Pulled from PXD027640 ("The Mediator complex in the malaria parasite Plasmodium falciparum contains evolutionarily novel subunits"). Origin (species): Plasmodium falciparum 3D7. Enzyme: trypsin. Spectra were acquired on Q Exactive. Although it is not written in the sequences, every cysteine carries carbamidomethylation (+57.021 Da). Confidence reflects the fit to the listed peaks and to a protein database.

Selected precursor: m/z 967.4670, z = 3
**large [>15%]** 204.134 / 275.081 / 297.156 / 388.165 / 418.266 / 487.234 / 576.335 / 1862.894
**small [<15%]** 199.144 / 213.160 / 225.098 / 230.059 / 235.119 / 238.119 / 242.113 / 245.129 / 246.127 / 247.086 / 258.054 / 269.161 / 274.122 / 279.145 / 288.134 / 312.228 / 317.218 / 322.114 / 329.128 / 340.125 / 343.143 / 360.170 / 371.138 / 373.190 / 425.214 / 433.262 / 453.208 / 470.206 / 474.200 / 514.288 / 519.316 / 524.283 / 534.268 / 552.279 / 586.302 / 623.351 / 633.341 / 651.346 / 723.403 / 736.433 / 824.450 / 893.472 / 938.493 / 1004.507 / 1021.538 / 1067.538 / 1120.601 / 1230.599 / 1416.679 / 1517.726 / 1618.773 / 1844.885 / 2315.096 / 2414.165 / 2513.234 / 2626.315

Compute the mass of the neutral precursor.
Computed: 2899.379 Da. Method: (m/z − 1.00728) × 3.

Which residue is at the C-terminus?
Residue: lysine (K).

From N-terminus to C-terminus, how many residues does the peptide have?
25 residues in total.

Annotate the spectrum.
int. VV = 199.144; y2+ = 204.134; int. IV = 213.160; int. SH = 225.098; int. HP = 235.119; int. PF = 245.129; int. CI-CO = 246.127; a2+ = 247.086; b2-NH3+ = 258.054; int. CI = 274.122; b2+ = 275.081; int. TW = 288.134; int. IVV = 312.228; y3+ = 317.218; int. DSH-H2O = 322.114; int. DSH = 340.125; a3+ = 360.170; b3-NH3+ = 371.138; int. CIV = 373.190; b3+ = 388.165; y4+ = 418.266; int. IDSH = 453.208; b4-NH3+ = 470.206; b4+ = 487.234; y5+ = 519.316; y10++ = 534.268; y6+ = 576.335; b5+ = 586.302; y7+ = 723.403; y8+ = 824.450; y9+ = 938.493; y10+ = 1067.538; y11+ = 1230.599; y12+ = 1416.679; y13+ = 1517.726; y14+ = 1618.773; y16-H2O+ = 1844.885; y16+ = 1862.894; y20+ = 2315.096; y21+ = 2414.165; y22+ = 2513.234; y23+ = 2626.315

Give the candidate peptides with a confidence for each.
NCIVVIDSHPFTTWYENTFGTTLGK (prob. 99%)

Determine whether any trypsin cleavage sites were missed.
There are none.

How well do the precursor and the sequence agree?
A theoretical m/z of 967.4690 puts the error at -2.0 ppm.

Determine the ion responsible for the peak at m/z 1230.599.
Peak at m/z 1230.599, assigned y11+: the last 11 residues (YENTFGTTLGK), charge 1+.